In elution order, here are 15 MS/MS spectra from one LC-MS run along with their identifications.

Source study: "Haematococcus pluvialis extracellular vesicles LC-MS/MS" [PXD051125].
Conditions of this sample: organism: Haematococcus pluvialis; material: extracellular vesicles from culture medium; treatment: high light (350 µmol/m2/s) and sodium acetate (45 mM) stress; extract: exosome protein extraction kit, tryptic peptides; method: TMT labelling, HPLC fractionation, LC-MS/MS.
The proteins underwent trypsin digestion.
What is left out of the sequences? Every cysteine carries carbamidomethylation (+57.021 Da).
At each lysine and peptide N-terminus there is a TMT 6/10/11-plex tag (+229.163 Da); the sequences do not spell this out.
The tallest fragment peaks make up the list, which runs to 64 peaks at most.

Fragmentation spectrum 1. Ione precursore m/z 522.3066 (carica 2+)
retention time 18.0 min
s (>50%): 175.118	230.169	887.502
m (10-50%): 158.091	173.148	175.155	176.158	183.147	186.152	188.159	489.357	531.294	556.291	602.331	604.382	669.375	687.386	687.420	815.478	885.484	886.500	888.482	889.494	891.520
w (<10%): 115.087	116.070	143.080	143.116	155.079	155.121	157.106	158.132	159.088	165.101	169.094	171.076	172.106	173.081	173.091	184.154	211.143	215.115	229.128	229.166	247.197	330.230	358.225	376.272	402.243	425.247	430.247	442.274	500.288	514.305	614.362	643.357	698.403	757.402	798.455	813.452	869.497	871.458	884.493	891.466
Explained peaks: y1 +R = 175.118; y4 +PLG = 442.274; y6 +TA = 614.362; b2 +AE = 430.247; b3 +T = 531.294; b4 +A = 602.331; y1-H2O = 157.106; y1-NH3 = 158.091; y2-NH3 = 215.115; y4-NH3 = 425.247; tag ion = 230.169
Candidates:
1) AETAPLGR, probable
Molecular formula: C42[13C]4H79N12[15N]O14 | Precursor mass error: +1.2 ppm | Matched intensity: 27% | Bonds covered: 4 of 7 | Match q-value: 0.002 | Precursor neutral mass: 1042.599 Da | Stretches of unproven order: A1-E2, P5-G7

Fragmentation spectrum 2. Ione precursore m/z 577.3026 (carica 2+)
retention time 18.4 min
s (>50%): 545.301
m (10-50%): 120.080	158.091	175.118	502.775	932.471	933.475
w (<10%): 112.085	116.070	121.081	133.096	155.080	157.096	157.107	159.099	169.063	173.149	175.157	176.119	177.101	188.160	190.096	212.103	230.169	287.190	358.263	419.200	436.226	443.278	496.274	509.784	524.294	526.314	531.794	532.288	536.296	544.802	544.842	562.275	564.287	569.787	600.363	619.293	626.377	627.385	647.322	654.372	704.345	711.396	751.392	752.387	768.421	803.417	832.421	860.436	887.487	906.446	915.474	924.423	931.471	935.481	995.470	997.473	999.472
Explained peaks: y1 +R = 175.118; y4 +GGF = 436.226; y5 +Q = 564.287; b1 +G = 287.190; b3 +VG = 443.278; b7 = 832.421; y1-H2O = 157.107; y1-NH3 = 158.091; y4-NH3 = 419.200; y6-CH4SO = 647.322; y7-CH4SO = 704.345; y8-CH4SO = 803.417; b4-CH4SO = 526.314; b5-CH4SO = 654.372; b6-CH4SO = 711.396; b7-CH4SO = 768.421; a2 = 358.263; precursor-CH4SO(2+) = 545.301; immonium R-NH3 = 112.085; immonium F = 120.080; tag ion = 230.169; y1 isotope = 176.119
Candidates:
1) GVGM[Oxidation]QGGFR, confident
Molecular formula: C46[13C]4H81N14[15N]O14S | Precursor mass error: -0.5 ppm | Matched intensity: 59% | Bonds covered: 6 of 8 | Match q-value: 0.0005 | Precursor neutral mass: 1152.591 Da | Stretches of unproven order: V2-G3

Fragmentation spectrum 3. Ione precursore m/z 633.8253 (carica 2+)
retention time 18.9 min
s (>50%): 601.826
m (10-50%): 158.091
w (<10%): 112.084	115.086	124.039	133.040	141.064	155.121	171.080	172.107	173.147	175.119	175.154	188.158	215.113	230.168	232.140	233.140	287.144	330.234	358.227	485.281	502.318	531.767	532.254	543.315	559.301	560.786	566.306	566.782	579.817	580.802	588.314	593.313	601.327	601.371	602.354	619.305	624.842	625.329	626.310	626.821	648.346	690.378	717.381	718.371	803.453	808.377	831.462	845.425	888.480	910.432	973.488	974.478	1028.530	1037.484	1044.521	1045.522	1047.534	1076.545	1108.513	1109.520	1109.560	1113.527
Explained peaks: y1 +R = 175.119; y2 +G = 232.140; y6 = 648.346; y7 +C = 808.377; b1 +Q = 358.227; b3 +TC = 619.305; b4 +V = 718.371; b5 +L = 831.462; b6 +G = 888.480; y1-NH3 = 158.091; y2-NH3 = 215.113; y5-CH4SO = 485.281; y5-NH3 = 532.254; y8-CH4SO = 845.425; b8-CH4SO = 1028.530; a1 = 330.234; a4 = 690.378; precursor-CH4SO(2+) = 601.826; tag ion = 230.168
Candidates:
1) QTCVLGM[Oxidation]GR, confident
Molecular formula: C48[13C]4H92N15[15N]O16S2 | Precursor mass error: -4.9 ppm | Matched intensity: 63% | Bonds covered: 8 of 8 | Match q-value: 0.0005 | Precursor neutral mass: 1265.636 Da | Stretches of unproven order: none

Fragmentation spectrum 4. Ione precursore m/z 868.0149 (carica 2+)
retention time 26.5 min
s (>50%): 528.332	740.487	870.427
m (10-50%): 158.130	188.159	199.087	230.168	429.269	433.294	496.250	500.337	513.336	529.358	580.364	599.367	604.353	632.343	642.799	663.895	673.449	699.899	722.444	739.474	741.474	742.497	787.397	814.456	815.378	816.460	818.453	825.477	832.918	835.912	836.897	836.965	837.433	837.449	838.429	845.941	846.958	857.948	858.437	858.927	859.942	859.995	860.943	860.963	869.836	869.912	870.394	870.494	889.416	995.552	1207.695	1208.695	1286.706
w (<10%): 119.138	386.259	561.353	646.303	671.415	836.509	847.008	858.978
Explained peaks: y2 +GK = 433.294; y5 +PPL = 740.487; y9 = 1207.695; y9(2+) = 604.353; b3 +AAG = 429.269; b4 +V = 528.332; b8 = 995.552; y3-NH3 = 529.358; a4 = 500.337; tag ion = 230.168; y9 isotope = 1208.695
Candidates:
1) AAGVPQQNPPLGK, probable
Molecular formula: C72[13C]8H133N19[15N]2O21 | Precursor mass error: -2.4 ppm | Matched intensity: 28% | Bonds covered: 4 of 12 | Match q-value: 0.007 | Precursor neutral mass: 1734.015 Da | Stretches of unproven order: A1-G3, P5-N8, P9-L11, G12-K13

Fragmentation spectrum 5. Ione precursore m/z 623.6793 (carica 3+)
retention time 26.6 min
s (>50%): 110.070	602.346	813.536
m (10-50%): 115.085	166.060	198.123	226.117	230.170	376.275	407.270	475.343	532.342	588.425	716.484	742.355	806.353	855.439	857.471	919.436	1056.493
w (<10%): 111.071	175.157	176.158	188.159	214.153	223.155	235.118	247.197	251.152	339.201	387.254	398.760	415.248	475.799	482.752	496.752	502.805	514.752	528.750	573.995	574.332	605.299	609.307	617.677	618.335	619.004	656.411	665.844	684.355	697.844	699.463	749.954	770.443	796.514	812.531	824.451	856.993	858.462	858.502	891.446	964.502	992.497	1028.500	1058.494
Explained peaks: y1 +K = 376.275; y2 +V = 475.343; y3 +L = 588.425; y4 +Q = 716.484; y5 +P = 813.536; y5(2+) = 407.270; y6(2+) +H = 475.799; y7(2+) +L = 532.342; b2 +GQ = 415.248; b5 +M[Oxidation]ED = 806.353; b6 +L = 919.436; b7 +H = 1056.493; b7(2+) = 528.750; b10(2+) +PQL = 697.844; y4-NH3 = 699.463; y5-NH3 = 796.514; y5-NH3(2+) = 398.760; b5-CH4SO = 742.355; b6-CH4SO = 855.439; b7-CH4SO = 992.497; a2 = 387.254; a6 = 891.446; a7 = 1028.500; precursor-CH4SO(3+) = 602.346; precursor-H2O(3+) = 617.677; internal PQ-CO = 198.123; internal PQ = 226.117; internal HP = 235.118; internal PQL = 339.201; immonium H = 110.070; tag ion = 230.170
Candidates:
1) GQM[Oxidation]EDLHPQLVK, confident
Molecular formula: C76[13C]8H139N19[15N]2O24S | Precursor mass error: -3.8 ppm | Matched intensity: 75% | Bonds covered: 8 of 11 | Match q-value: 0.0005 | Precursor neutral mass: 1868.016 Da | Stretches of unproven order: G1-Q2, M3-D5

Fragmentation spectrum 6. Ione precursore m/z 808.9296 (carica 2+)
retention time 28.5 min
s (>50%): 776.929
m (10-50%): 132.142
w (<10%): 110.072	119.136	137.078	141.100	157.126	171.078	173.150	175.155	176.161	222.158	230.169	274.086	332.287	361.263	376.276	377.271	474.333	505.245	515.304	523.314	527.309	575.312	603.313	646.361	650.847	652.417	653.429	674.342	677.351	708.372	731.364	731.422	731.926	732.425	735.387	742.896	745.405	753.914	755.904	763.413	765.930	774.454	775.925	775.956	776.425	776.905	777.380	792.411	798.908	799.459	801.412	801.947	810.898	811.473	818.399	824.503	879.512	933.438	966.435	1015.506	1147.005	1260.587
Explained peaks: y1 +K = 376.276; y3 +LY = 652.417; y4 +M[Oxidation] = 799.459; b3 +CNV = 603.313; b4 +A = 674.342; b5 +G = 731.364; b6 +S = 818.399; y6-CH4SO = 879.512; a3 = 575.312; precursor-CH4SO(2+) = 776.929; tag ion = 230.169
Candidates:
1) CNVAGSM[Oxidation]LYK, probable
Molecular formula: C64[13C]8H119N15[15N]2O20S2 | Precursor mass error: -1.3 ppm | Matched intensity: 50% | Bonds covered: 6 of 9 | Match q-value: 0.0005 | Precursor neutral mass: 1615.845 Da | Stretches of unproven order: C1-V3, L8-Y9

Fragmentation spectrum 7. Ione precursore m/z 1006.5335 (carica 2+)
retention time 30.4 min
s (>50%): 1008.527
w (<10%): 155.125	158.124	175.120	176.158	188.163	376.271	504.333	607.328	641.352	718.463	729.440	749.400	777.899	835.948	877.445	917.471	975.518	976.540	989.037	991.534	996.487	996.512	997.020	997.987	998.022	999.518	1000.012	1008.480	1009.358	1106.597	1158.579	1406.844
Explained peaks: y1 +K = 376.271; y2 +Q = 504.333; y4 +TL = 718.463; b3 +VYD = 607.328; b5 +AA = 749.400; precursor-NH3(2+) = 998.022
Candidates:
1) VYDAAASNDSATLQK, probable
Molecular formula: C81[13C]8H144N20[15N]2O30 | Precursor mass error: -5.1 ppm | Matched intensity: 13% | Bonds covered: 5 of 14 | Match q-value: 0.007 | Precursor neutral mass: 2011.052 Da | Stretches of unproven order: V1-D3, A6-A11, T12-L13

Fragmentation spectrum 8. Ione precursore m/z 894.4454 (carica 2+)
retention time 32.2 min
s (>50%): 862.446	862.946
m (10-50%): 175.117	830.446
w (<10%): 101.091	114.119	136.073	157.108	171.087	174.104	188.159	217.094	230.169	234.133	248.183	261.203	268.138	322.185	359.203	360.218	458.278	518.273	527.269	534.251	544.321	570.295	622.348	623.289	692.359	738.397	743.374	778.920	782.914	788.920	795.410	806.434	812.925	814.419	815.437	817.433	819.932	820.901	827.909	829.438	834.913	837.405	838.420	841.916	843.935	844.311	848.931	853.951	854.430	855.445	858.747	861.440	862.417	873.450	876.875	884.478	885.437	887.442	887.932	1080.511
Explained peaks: y1 +R = 175.117; y4 +LQQ = 544.321; y8 = 1080.511; b1 +E = 359.203; b2 +V = 458.278; b5 +YSE = 837.405; y1-H2O = 157.108; precursor-CH4SO(2+) = 862.446; precursor-H2O(2+) = 885.437; immonium Y = 136.073; tag ion = 230.169; precursor-CH4SO(2+) isotope = 862.946
Candidates:
1) EVYSEM[Oxidation]LM[Oxidation]LQQR, probable
Molecular formula: C73[13C]4H127N18[15N]O25S2 | Precursor mass error: -1.9 ppm | Matched intensity: 69% | Bonds covered: 6 of 11 | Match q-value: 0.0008 | Precursor neutral mass: 1786.876 Da | Stretches of unproven order: Y3-S4, M6-M8, L9-Q11

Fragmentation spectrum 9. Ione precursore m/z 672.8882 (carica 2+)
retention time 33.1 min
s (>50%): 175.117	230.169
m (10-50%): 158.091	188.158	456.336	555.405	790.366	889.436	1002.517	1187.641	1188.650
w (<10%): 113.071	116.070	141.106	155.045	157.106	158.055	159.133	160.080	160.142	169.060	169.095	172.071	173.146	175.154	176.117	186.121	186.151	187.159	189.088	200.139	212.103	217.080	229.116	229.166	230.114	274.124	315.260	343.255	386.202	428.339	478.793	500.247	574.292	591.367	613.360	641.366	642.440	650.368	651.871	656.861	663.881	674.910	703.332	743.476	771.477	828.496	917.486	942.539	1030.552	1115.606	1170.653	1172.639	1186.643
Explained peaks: y1 +R = 175.117; y5 = 574.292; y6 +E = 703.332; y7 +S = 790.366; y8 +V = 889.436; y9 +I = 1002.517; b1 +I = 343.255; b2 +I = 456.336; b3 +V = 555.405; b4 +S = 642.440; b5 +E = 771.477; b6 +G = 828.496; b7 +N = 942.539; b9 +LD = 1170.653; y1-H2O = 157.106; y1-NH3 = 158.091; y3-NH3 = 386.202; y4-NH3 = 500.247; a1 = 315.260; a2 = 428.339; precursor-H2O(2+) = 663.881; internal GN = 172.071; internal SE = 217.080; internal LD = 229.116; tag ion = 230.169
Candidates:
1) IIVSEGNLDR, confident
Molecular formula: C55[13C]4H102N15[15N]O19 | Precursor mass error: +0.5 ppm | Matched intensity: 70% | Bonds covered: 8 of 9 | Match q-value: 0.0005 | Precursor neutral mass: 1343.762 Da | Stretches of unproven order: L8-D9

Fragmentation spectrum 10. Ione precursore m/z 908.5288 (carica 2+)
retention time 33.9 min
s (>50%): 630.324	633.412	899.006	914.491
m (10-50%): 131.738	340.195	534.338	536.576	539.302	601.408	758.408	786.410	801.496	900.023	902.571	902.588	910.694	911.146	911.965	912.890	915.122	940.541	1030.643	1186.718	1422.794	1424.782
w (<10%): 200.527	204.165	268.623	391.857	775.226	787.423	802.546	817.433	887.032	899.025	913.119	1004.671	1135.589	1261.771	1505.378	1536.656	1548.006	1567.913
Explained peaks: y3 +SAK = 534.338; y4 +V = 633.412; y7 +VAV = 902.588; y8 +Q = 1030.643; y10 +GV = 1186.718; b4 = 630.324; b6 +GV = 786.410; b7 +Q = 914.491; b13-H2O = 1422.794; precursor-NH3(2+) = 900.023
Candidates:
1) AAEEGVQVAVVSAK, probable
Molecular formula: C74[13C]8H140N18[15N]2O25 | Precursor mass error: -4.2 ppm | Matched intensity: 52% | Bonds covered: 5 of 13 | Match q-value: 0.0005 | Precursor neutral mass: 1815.043 Da | Stretches of unproven order: A1-E4, G5-V6, V8-V10, S12-K14

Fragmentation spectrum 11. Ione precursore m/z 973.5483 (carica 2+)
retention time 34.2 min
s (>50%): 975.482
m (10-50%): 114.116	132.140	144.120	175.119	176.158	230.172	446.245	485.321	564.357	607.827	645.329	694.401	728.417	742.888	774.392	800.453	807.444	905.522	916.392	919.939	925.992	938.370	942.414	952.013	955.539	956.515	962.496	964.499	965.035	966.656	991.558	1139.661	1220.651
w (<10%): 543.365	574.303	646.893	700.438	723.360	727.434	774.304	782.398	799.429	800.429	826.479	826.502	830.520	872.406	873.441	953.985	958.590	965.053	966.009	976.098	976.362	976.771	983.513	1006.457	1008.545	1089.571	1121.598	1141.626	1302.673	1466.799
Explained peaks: y3 +TSK = 564.357; y5 +NE = 807.444; y7 +AI = 991.558; b3 +GVV = 485.321; b5 +NQ = 727.434; b6 +V = 826.502; b7 +E = 955.539; b9 +AI = 1139.661; precursor-NH3(2+) = 965.035; tag ion = 230.172
Candidates:
1) GVVNQVEAINETSK, probable
Molecular formula: C78[13C]8H146N20[15N]2O28 | Precursor mass error: -3.4 ppm | Matched intensity: 22% | Bonds covered: 6 of 13 | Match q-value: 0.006 | Precursor neutral mass: 1945.082 Da | Stretches of unproven order: G1-V3, N4-Q5, A8-I9, N10-E11, T12-K14

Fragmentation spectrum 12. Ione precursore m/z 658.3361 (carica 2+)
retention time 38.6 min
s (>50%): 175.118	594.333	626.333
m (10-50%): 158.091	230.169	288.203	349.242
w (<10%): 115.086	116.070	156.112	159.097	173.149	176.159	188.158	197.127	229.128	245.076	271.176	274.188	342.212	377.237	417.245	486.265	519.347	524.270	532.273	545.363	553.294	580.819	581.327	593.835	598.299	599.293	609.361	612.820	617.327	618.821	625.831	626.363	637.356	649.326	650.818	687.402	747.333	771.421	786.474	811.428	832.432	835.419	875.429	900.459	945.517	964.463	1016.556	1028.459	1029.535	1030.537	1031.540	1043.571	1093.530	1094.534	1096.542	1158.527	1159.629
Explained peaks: y1 +R = 175.118; y2 +L = 288.203; y3 +E = 417.245; y4 +D = 532.273; b1 +F = 377.237; b2 +M[Oxidation] = 524.270; b3 +I = 637.356; b6 +M[Oxidation]DE = 1028.459; y1-NH3 = 158.091; y2-NH3 = 271.176; y7-CH4SO = 875.429; b5-CH4SO = 835.419; b6-CH4SO = 964.463; a1 = 349.242; a3 = 609.361; precursor-CH4SO(2+) = 626.333; precursor-H2O(2+) = 649.326; tag ion = 230.169; y1-NH3 isotope = 159.097
Candidates:
1) FM[Oxidation]IM[Oxidation]DELR, confident
Molecular formula: C54[13C]4H95N12[15N]O17S2 | Precursor mass error: +4.7 ppm | Matched intensity: 56% | Bonds covered: 7 of 7 | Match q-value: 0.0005 | Precursor neutral mass: 1314.658 Da | Stretches of unproven order: none

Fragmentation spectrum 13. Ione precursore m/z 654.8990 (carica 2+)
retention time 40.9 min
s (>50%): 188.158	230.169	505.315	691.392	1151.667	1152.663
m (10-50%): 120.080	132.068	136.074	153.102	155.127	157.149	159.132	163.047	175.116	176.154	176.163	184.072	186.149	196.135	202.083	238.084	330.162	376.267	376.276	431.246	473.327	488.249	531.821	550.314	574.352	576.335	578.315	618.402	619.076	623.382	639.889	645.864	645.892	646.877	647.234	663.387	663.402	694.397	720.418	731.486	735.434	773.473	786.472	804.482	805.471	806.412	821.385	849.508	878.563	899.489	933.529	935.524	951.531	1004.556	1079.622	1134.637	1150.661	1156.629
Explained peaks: y1 +K = 376.276; y2 +E = 505.315; y3 +L = 618.402; y4 +L = 731.486; y5 +F = 878.563; b2 +SN = 431.246; b3 +F = 578.315; b4 +L = 691.392; b5 +L = 804.482; b6 +E = 933.529; b5-H2O = 786.472; a3 = 550.314; a4 = 663.402; precursor-H2O(2+) = 645.892; immonium F = 120.080; tag ion = 230.169
Candidates:
1) SNFLLEK, probable
Molecular formula: C55[13C]8H103N11[15N]2O16 | Precursor mass error: -1.6 ppm | Matched intensity: 35% | Bonds covered: 5 of 6 | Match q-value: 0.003 | Precursor neutral mass: 1307.783 Da | Stretches of unproven order: S1-N2

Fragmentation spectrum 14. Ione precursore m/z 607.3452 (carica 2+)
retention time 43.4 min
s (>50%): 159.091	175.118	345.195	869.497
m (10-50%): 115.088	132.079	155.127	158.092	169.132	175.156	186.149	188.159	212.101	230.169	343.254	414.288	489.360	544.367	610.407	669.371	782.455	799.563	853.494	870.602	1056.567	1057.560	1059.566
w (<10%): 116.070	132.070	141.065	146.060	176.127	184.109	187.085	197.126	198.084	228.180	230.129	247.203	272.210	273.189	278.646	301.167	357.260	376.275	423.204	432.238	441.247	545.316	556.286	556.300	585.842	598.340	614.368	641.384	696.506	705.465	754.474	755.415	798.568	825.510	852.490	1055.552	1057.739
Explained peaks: y1 +R = 175.118; y4 +LAW = 545.316; y7 +PNL = 869.497; b1 +D = 345.195; b3 +PN = 556.286; b4 +L = 669.371; b5 +L = 782.455; b6 +A = 853.494; y1-NH3 = 158.092; y6-NH3 = 755.415; precursor-H2O(2+) = 598.340; internal PN = 212.101; immonium W = 159.091; tag ion = 230.169
Candidates:
1) DPNLLAWR, confident
Molecular formula: C53[13C]4H89N14[15N]O14 | Precursor mass error: -4.9 ppm | Matched intensity: 53% | Bonds covered: 6 of 7 | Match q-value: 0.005 | Precursor neutral mass: 1212.676 Da | Stretches of unproven order: P2-N3

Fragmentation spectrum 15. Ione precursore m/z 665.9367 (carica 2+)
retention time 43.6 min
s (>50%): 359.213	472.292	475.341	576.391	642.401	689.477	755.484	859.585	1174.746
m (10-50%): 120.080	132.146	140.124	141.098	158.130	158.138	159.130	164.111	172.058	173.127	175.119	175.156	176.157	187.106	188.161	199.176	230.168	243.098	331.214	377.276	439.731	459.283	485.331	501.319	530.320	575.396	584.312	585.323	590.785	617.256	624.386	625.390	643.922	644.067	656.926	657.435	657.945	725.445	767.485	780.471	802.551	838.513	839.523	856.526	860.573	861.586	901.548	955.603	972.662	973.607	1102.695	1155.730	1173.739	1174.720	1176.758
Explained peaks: y2 +VK = 475.341; y3 +T = 576.391; y4 +I = 689.477; y5 +L = 802.551; y6 +G = 859.585; y7 +L = 972.662; b1 +E = 359.213; b2 +L = 472.292; b4 +GL = 642.401; b5 +I = 755.484; b6 +T = 856.526; b7 +V = 955.603; b4-H2O = 624.386; b6-H2O = 838.513; a1 = 331.214; a3 = 501.319; precursor-H2O(2+) = 656.926; precursor-NH3(2+) = 657.435; tag ion = 230.168
Candidates:
1) ELGLITVK, confident
Molecular formula: C56[13C]8H113N11[15N]2O16 | Precursor mass error: -3.7 ppm | Matched intensity: 48% | Bonds covered: 7 of 7 | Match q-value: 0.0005 | Precursor neutral mass: 1329.859 Da | Stretches of unproven order: none